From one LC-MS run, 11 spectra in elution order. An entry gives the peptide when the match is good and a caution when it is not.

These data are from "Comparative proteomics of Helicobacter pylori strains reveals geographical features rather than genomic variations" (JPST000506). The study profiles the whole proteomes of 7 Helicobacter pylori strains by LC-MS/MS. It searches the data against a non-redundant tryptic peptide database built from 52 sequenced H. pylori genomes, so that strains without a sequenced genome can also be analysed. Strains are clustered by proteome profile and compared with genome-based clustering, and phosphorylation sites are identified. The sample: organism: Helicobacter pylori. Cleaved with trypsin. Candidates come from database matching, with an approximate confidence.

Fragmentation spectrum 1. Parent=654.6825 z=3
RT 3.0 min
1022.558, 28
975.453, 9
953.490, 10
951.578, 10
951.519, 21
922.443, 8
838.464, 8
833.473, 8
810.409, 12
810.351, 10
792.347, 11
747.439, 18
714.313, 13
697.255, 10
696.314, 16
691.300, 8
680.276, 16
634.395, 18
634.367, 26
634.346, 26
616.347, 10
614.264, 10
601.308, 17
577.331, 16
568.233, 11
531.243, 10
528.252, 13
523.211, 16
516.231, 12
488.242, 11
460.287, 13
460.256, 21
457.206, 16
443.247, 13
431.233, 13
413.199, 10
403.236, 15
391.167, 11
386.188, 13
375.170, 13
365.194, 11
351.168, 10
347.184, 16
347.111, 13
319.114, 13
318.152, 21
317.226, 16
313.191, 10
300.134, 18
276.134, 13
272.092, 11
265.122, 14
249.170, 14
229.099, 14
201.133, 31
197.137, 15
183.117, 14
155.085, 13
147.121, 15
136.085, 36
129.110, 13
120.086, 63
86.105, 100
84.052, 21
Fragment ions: b5-H2O (568.233) | y5 (577.331) | y12-NH3++ (616.347) | y6 (634.346) | b7 (714.313) | y7 (747.439) | b8-NH3 (810.351) | b9-H2O (922.443) | y9 (951.519) | y10 (1022.558)
Proposed sequence: EDLNNAGLIAGFIGPYGLK
Conf.: 90%
Competing matches: none in contention
Modifications: none; Calculated monoisotopic mass: 1961.0258 Da; Precursor neutral mass: 1961.026 Da

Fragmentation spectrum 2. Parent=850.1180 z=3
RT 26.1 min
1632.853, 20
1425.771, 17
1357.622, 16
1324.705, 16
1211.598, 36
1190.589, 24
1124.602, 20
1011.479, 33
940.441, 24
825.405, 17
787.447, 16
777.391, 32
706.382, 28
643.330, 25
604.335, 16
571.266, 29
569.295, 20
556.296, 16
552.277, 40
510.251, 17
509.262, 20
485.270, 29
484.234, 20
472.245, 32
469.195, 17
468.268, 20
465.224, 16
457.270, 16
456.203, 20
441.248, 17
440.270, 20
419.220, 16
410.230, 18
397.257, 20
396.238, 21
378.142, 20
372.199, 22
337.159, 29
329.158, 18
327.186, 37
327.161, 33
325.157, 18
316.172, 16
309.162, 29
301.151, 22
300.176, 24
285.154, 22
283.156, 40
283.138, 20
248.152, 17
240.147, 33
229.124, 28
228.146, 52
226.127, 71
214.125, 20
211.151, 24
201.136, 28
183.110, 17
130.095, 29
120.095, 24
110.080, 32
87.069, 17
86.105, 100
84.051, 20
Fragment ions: y4++ (285.154) | y3 (441.248) | b5 (485.270) | y4-NH3 (552.277) | y6 (777.391) | y9 (1124.602) | y10 (1211.598) | y11 (1324.705) | y12 (1425.771) | y14-H2O (1632.853)
Proposed sequence: GSLNINVSLPQTLSLAYAHQFFK
Conf.: 90%
Competing matches: none in contention
Modifications: none; Calculated monoisotopic mass: 2547.3486 Da; Precursor neutral mass: 2547.332 Da

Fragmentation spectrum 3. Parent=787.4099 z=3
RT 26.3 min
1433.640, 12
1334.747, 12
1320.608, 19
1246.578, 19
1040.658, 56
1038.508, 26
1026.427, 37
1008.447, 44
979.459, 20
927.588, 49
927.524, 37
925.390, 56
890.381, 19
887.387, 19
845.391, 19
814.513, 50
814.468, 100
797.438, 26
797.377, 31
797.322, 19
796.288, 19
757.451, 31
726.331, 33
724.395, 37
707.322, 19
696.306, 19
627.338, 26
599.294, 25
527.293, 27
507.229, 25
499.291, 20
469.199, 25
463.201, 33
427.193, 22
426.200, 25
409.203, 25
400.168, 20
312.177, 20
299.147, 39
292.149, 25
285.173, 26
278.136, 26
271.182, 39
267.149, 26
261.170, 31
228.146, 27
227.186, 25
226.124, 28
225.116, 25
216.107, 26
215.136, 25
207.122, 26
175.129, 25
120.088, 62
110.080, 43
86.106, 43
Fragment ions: y2-NH3 (271.182) | b9++ (463.201) | b5-H2O (507.229) | y5-NH3 (627.338) | b7 (726.331) | y6 (757.451) | y7-NH3 (797.438) | y7 (814.468) | b10-H2O (1008.447) | y9 (1040.658) | b12 (1320.608)
Proposed sequence: TNATHSNAQTFFILGINEILR
Conf.: 90%
Competing matches: none in contention
Modifications: none; Calculated monoisotopic mass: 2359.2284 Da; Precursor neutral mass: 2359.208 Da

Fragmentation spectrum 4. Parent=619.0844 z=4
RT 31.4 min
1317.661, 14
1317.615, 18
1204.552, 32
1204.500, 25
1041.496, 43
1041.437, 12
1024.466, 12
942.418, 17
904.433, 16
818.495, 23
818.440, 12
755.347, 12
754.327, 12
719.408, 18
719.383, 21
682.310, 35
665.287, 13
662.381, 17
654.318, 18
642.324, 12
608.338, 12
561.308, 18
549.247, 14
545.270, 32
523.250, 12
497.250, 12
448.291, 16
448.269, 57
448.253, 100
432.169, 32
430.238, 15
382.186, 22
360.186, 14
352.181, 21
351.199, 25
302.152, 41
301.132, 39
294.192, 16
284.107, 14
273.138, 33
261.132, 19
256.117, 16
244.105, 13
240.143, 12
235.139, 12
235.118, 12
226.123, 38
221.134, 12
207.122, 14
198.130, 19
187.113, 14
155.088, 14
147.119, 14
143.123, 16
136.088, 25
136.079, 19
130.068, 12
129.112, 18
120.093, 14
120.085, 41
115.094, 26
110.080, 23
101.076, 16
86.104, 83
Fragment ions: a2 (273.138) | b2-NH3 (284.107) | b2 (301.132) | y3 (351.199) | int(MIH) (382.186) | b3 (432.169) | y4 (448.253) | int(HPYV) (497.250) | int(PYVY) (523.250) | a5 (654.318) | y6 (662.381) | b5-NH3 (665.287) | b5 (682.310) | y7 (719.408) | b7 (942.418) | b8-NH3 (1024.466) | b8 (1041.496) | b9 (1204.552) | b10 (1317.661)
Proposed sequence: NWMIHPYVYLIPQVGTLPGFK
Conf.: 99%
Competing matches: none in contention
Modifications: none; Calculated monoisotopic mass: 2472.3028 Da; Precursor neutral mass: 2472.308 Da

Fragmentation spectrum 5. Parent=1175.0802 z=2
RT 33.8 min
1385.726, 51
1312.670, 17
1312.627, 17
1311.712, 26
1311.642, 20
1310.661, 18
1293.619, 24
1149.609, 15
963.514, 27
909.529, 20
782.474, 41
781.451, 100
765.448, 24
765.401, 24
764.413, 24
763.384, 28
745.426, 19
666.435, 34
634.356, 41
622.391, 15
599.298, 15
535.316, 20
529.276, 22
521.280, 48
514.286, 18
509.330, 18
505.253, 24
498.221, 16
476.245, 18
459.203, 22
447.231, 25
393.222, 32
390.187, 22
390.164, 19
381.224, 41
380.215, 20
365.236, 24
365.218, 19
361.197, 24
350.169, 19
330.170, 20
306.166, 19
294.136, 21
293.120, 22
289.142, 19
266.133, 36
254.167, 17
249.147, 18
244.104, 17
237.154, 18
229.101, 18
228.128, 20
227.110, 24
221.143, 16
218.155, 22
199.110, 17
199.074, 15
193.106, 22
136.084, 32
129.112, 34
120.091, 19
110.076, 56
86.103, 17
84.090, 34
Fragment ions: b4 (393.222) | b5 (521.280) | y5-CH4SO (529.276) | b6 (634.356) | b9 (963.514)
Proposed sequence: GVVHQLITDLAVFEFSNNAM[Oxidation]K
Conf.: 60%
Competing matches: something unlisted (prob. 40%)
Precursor neutral mass: 2348.146 Da

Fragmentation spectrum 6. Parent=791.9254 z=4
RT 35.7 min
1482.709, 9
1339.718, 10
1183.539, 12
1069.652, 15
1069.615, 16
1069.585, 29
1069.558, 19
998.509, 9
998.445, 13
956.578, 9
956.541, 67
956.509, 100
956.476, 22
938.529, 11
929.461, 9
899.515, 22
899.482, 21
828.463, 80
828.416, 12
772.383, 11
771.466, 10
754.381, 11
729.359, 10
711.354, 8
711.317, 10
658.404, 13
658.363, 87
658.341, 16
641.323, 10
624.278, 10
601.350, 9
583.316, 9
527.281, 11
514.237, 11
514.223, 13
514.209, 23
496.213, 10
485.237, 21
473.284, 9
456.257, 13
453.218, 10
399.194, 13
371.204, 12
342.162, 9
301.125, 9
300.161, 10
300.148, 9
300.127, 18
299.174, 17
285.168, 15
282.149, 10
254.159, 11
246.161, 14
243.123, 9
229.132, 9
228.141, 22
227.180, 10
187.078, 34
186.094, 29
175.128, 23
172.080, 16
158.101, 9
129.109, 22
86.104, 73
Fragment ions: y2-NH3 (229.132) | y2 (246.161) | b3-H2O (282.149) | int(ALN) (299.174) | b3 (300.161) | y4-NH3 (456.257) | y4 (473.284) | b5 (485.237) | y5 (601.350) | b13-NH3++ (641.323) | y6 (658.363) | b8-H2O (754.381) | b8 (772.383) | y8 (828.463) | y9 (899.515) | y10 (956.541) | y11 (1069.615) | y14 (1339.718) | b15-H2O (1482.709)
Proposed sequence: DALNASSLKPSDVDSVILGNVLGAGLGQNIAR
Conf.: 90%
Competing matches: none in contention
Modifications: none; Calculated monoisotopic mass: 3163.6837 Da; Precursor neutral mass: 3163.672 Da

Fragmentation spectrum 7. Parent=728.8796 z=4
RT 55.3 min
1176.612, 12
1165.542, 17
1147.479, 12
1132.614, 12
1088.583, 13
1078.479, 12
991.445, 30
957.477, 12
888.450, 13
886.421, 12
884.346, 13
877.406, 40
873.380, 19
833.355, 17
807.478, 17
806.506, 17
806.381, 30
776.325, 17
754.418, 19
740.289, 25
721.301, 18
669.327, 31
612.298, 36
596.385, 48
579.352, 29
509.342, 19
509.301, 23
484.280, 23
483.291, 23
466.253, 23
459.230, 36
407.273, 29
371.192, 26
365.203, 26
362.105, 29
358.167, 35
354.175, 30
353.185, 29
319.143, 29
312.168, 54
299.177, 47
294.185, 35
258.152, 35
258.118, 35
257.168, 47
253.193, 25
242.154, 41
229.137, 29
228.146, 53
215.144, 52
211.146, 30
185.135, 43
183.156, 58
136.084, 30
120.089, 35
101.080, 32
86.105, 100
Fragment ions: b6-NH3 (579.352) | b6 (596.385) | y7 (806.381) | b8 (806.506) | y8 (877.406) | y9 (991.445) | y10 (1078.479)
Proposed sequence: LAILNAPITLEDIQELSSNAGDMDLQK
Conf.: 60%
Competing matches: something unlisted (prob. 40%)
Precursor neutral mass: 2911.489 Da

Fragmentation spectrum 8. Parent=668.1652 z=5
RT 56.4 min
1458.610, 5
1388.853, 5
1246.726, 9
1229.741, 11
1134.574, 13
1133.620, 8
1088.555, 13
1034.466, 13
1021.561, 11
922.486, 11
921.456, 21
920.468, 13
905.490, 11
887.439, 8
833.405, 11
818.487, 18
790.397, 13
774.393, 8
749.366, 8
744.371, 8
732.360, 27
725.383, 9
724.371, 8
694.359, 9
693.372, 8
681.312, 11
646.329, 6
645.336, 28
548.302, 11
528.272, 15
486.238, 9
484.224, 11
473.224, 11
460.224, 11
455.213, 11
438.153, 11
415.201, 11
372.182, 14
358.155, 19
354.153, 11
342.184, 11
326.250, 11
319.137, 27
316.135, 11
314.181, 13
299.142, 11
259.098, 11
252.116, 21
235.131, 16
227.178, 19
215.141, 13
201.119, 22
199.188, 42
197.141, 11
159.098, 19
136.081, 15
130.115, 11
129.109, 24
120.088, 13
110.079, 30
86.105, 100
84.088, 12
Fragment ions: b2 (227.178) | b7 (818.487) | y7-NH3 (887.439) | y9 (1088.555) | b11 (1246.726)
Proposed sequence: LIVLNHQSLLDIIYLEAYHPSNIC[Carbamidomethyl]WIAK
Conf.: 60%
Competing matches: something unlisted (prob. 40%)
Precursor neutral mass: 3335.790 Da

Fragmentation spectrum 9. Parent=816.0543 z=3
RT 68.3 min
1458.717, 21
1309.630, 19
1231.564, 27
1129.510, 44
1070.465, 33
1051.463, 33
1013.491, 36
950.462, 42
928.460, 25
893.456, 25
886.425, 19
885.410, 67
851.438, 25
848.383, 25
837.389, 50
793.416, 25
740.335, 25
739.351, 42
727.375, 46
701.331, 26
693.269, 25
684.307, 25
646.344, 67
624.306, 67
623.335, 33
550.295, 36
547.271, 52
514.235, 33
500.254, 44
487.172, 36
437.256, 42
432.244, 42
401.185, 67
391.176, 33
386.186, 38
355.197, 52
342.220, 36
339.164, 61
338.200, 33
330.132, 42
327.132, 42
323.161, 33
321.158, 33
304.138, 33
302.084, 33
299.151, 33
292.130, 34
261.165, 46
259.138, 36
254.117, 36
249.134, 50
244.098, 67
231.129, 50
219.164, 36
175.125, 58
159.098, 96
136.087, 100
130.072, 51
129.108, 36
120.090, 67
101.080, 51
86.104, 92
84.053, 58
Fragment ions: y4 (432.244) | b4-H2O (500.254) | y5 (547.271) | y6 (646.344) | b6-H2O (727.375) | y7 (793.416) | y10 (1231.564)
Proposed sequence: EFLQNLVNEQYQM[Oxidation]FVDDVAK
Conf.: 90%
Competing matches: none in contention
Modifications: oxidation on M13; Calculated monoisotopic mass: 2445.1522 Da; Precursor neutral mass: 2445.141 Da

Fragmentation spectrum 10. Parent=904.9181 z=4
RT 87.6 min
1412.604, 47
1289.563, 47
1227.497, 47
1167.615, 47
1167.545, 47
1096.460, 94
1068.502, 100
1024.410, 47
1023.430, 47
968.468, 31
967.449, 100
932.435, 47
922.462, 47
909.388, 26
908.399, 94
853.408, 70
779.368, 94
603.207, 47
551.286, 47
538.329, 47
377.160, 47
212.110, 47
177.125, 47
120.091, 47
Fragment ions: b7 (853.408) | y7 (908.399) | b8 (967.449) | y8 (1023.430)
Proposed sequence: RVFYTGENEVPNFNLFDYAIGFDELDFNDR
Conf.: 60%
Competing matches: something unlisted (prob. 40%)
Precursor neutral mass: 3615.643 Da

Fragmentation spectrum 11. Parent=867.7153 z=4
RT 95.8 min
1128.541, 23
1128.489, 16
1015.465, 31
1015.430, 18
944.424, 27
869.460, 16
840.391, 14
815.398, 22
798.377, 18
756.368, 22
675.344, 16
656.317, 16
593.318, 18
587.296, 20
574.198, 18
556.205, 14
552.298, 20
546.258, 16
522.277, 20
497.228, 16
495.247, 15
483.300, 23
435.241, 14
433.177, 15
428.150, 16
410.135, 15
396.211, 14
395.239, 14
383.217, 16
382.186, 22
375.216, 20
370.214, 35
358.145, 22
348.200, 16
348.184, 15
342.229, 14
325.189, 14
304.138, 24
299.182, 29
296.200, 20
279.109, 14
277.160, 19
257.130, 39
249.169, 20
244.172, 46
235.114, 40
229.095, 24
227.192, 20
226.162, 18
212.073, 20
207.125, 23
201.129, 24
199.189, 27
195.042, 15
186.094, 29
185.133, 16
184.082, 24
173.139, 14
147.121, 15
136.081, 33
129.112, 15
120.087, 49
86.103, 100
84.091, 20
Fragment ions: b2 (229.095) | y7++ (435.241) | y4 (522.277) | b5-H2O (556.205) | y5 (593.318) | b12-NH3++ (656.317) | y6 (756.368) | b7-NH3 (798.377) | b7 (815.398) | y7 (869.460) | b8 (944.424) | b9 (1015.465) | b10 (1128.541)
Proposed sequence: NNESEKLEALLSLIANALLQSSFLLYAFMPK
Conf.: 90%
Competing matches: none in contention
Modifications: none; Calculated monoisotopic mass: 3466.8422 Da; Precursor neutral mass: 3466.832 Da